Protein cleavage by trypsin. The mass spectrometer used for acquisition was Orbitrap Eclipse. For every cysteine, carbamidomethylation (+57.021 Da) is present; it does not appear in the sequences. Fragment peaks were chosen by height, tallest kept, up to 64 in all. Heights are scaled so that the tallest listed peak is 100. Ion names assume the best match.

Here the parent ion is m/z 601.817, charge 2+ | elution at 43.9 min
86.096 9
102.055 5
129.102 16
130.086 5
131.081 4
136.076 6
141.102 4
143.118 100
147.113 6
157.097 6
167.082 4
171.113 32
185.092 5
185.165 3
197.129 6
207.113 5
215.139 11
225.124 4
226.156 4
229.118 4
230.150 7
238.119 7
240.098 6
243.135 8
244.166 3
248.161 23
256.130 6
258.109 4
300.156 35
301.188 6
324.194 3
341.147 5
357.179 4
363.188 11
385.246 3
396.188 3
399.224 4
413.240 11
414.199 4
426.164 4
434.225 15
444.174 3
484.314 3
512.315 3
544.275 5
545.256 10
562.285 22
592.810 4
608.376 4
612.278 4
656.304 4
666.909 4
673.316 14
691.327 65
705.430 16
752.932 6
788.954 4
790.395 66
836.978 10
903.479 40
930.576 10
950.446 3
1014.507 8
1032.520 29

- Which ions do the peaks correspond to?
  y1+ 147.113
y2+ 248.161
y3+ 363.188
y4+ 434.225
y5+ 562.285
y6+ 691.327
y7+ 790.395
y8+ 903.479
y9+ 1032.520
b2+ 171.113
b3+ 300.156
b4+ 413.240
y1-H2O+ 129.102
y1-NH3+ 130.086
y2-H2O+ 230.150
y5-H2O+ 544.275
y5-NH3+ 545.256
y6-H2O+ 673.316
y9-H2O+ 1014.507
a2+ 143.118
a4+ 385.246
p-H2O++ 592.810
internal-IE-CO 215.139
internal-IE-H2O 225.124
internal-VE 229.118
internal-EQ-H2O 240.098
internal-IE 243.135
internal-EQ 258.109
internal-VEQ 357.179
internal-EQAD 444.174
imm. L/I 86.096
imm. E 102.055

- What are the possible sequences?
  GIELVEQADTK (0.99)
Probable co-eluting peptide: ASEDTAEAAAPSAASPAGDTATKPKPPPIGPK (5+), giving y2+ 244.166, y3+ 301.188, y6+ 608.376, y7+ 705.430, y9+ 930.576